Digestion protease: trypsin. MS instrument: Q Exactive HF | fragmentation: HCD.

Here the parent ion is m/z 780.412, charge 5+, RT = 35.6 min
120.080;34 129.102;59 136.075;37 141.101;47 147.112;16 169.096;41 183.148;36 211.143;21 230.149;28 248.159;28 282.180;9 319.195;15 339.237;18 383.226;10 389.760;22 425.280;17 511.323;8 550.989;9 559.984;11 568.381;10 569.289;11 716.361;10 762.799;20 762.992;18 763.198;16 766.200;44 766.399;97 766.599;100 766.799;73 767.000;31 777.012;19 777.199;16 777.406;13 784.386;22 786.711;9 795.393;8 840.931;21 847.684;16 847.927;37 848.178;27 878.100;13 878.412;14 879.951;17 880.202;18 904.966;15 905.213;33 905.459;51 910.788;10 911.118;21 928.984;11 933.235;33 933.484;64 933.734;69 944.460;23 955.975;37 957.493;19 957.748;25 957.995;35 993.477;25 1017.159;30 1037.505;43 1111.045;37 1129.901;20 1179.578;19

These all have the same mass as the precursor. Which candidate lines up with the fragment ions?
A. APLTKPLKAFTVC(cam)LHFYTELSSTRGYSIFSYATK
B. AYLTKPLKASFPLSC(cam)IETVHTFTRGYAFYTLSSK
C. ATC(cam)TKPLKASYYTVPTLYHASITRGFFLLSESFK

A (APLTKPLKAFTVC(cam)LHFYTELSSTRGYSIFSYATK). Count of matched b and y ions: 24 for A, 1 for B and 1 for C.

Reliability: confident
Ions assigned:
y33^5 2nd isotope 766.599
y33^5 isotope 766.399
y33^5 3rd isotope 766.799
y1-H2O 129.102
y16++ 905.459
a2 141.101
y33^5 766.200
y18++ 1037.505
b2 169.096
imm(Y) 136.075
y19++ 1111.045
y17++ 955.975
imm(F) 120.080
y26+++ 1017.159
y2-H2O 230.149
y2 248.159
y25+++ 993.477
y24+++ 944.460
y14++ 784.386
y15++ 840.931
y23+++ isotope 911.118
y29+++ 1129.901
y20++ 1179.578
prec-NH3^5 777.012
internal KPL 339.237
b8++ 425.280
y1 147.112
y3 319.195
y5 569.289
b15+++ 559.984
y23+++ 910.788
y6 716.361
b4 383.226
b3 282.180
y20+++ 786.711
b5 511.323